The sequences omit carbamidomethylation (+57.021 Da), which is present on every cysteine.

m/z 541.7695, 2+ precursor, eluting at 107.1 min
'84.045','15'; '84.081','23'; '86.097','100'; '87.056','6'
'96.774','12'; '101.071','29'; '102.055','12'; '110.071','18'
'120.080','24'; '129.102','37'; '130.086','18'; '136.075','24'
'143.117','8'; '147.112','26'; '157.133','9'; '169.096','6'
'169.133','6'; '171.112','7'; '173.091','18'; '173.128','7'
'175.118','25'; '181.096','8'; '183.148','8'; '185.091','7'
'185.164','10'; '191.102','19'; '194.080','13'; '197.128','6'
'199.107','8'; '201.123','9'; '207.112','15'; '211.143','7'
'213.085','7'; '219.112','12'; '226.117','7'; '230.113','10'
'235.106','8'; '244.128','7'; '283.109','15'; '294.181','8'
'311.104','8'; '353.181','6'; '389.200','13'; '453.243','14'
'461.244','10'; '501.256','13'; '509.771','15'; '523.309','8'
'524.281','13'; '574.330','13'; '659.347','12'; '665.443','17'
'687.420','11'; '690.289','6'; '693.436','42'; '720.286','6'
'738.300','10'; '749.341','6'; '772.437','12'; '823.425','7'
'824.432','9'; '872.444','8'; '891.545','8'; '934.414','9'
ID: M(ox)YLHEVFK
Posterior probability: 0.99
Formula: C51H75N11O13S; Calculated monoisotopic mass: 1081.5267 Da; Precursor mass error: -2.0 ppm; Share of listed intensity explained: 42%; Bonds covered: 5 of 7; Stretches of unproven order: M1-Y2, H4-E5
Assignments:
84.045: immonium E-H2O
84.081: immonium K-NH3
86.097: immonium L/I
102.055: immonium E
110.071: immonium H
120.080: immonium F
129.102: y1-H2O
130.086: y1-NH3
136.075: immonium Y
147.112: y1
283.109: a2
294.181: y2
311.104: b2
509.771: prec-CH4SO++
659.347: y5
690.289: b5
772.437: y6

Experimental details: Recorded for this sample: organism: Synechococcus; treatment: cyanophage infection. Protein cleavage by trypsin. Run on Q Exactive, fragmented with HCD.